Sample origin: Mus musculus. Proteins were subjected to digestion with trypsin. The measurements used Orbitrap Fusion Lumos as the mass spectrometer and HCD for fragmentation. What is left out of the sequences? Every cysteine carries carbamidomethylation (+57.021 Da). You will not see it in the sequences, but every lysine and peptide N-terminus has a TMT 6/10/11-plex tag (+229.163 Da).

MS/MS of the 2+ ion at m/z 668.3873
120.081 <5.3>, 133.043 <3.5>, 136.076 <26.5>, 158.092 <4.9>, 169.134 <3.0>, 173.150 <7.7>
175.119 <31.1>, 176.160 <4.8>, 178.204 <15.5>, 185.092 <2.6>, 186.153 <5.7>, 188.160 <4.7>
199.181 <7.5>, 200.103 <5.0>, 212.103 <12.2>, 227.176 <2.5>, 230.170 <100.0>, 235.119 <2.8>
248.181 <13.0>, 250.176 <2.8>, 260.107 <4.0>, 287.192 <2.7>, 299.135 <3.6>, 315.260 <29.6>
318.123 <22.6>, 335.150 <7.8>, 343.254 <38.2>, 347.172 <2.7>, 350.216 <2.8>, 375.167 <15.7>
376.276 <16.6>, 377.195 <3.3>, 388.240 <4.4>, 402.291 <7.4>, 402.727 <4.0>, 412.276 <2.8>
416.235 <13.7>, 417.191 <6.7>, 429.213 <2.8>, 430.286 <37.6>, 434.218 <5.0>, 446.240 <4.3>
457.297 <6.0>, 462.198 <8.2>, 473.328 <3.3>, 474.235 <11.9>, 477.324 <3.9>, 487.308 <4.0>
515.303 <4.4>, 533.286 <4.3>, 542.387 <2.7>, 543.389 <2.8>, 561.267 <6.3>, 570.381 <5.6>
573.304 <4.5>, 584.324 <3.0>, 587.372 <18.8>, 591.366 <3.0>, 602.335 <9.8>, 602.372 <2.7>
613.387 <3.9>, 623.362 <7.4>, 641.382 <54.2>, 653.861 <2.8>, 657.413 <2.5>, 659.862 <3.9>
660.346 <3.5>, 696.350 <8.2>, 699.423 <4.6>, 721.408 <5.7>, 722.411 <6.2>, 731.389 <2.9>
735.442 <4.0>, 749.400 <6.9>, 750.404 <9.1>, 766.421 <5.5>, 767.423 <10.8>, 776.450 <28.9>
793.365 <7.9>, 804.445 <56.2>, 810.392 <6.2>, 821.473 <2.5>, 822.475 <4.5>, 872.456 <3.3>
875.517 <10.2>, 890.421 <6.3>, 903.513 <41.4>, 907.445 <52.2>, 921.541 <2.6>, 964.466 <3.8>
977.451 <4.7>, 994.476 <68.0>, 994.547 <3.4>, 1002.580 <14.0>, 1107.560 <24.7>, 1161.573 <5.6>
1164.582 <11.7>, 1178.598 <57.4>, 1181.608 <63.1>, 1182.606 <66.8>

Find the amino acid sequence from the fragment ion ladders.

Precursor (2+) at m/z 668.3873: neutral mass 1334.760 Da.

With water plus a proton (19.018) as the starting point, the y ladder from the C-terminus reads:
y1 376.276: +357.258 = K(+229.16)
y 587.372: +211.096 = a gap that may be N + P (this step gives no order)
y 821.473: +234.101 = a gap that may be A + Y, or F + S, or H + P (this step gives no order)
From the last y ion to the whole peptide (MH+): 514.29 = a gap that may be E + R, or V + W, after taking off the terminal +229.16 (this step gives no order)

b series from the N-terminal end, starting value H+ (1.007):
b1 287.192: +286.185 = G with the terminal +229.16
b2 416.235: +129.043 = E
b3 515.303: +99.068 = V
b4 602.335: +87.032 = S
b5 749.400: +147.065 = F

Putting the steps together: GEVSF[211.096]K. This is not a full sequence.

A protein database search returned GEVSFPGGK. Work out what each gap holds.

Gap 211.096 -> PGG (211.096)
Its calculated mass is 1334.760 Da, and the precursor gives 1334.760.

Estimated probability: 95%
Marked peaks: 120.081 imm(F), 230.170 cleaved tag, 287.192 b1, 376.276 y1, 388.240 a2, 402.727 y6-NH3^2, 416.235 b2, 487.308 a3, 515.303 b3, 584.324 b4-H2O, 587.372 y4, 602.335 b4, 721.408 a5, 731.389 b5-H2O, 749.400 b5, 804.445 y6-NH3, 821.473 y6, 903.513 y7-NH3
Probable second peptide in the scan: LSPNYVVCR/2 at m/z 668.87, with 175.119 y1, 335.150 y2, 430.286 b2, 434.218 y3, 533.286 y4, 641.382 b4, 696.350 y5, 810.392 y6, 907.445 y7, 994.476 y8, 1002.580 b7